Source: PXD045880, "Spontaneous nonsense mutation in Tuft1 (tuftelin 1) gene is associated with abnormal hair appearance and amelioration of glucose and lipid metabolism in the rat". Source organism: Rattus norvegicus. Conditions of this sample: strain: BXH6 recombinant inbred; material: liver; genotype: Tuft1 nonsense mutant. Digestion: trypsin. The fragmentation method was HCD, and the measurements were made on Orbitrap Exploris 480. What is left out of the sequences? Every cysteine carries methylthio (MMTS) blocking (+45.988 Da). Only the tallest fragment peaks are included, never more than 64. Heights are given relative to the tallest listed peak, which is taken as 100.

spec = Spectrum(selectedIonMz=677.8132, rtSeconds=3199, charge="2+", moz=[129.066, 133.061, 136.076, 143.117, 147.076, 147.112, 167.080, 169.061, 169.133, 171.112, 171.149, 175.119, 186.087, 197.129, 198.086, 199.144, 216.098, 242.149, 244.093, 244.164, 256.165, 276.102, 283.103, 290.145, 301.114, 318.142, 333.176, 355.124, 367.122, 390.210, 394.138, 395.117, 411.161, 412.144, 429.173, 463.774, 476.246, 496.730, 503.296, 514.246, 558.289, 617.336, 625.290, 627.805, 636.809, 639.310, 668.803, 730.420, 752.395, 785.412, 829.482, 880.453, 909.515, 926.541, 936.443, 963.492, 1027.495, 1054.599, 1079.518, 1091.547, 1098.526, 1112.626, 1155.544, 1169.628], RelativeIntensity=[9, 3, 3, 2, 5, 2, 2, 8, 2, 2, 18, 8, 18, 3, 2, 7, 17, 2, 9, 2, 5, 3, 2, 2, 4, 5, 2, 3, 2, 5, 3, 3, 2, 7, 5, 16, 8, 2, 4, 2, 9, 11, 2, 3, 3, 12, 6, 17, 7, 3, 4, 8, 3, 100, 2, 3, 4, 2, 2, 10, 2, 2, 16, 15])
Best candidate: QM(+15.99)YMNLPQGEK
ID confidence: medium, 75%
Alternative assignments: QMYM(+15.99)NLPQGEK, very low, 15%
Assignments under the best match: 558.29 is y5 | 668.80 is precursor-H2O++ | 136.08 is imm(Y) | 276.10 is b2 | 785.41 is y7 | 147.11 is y1 | 333.18 is y3 | 1079.52 is y9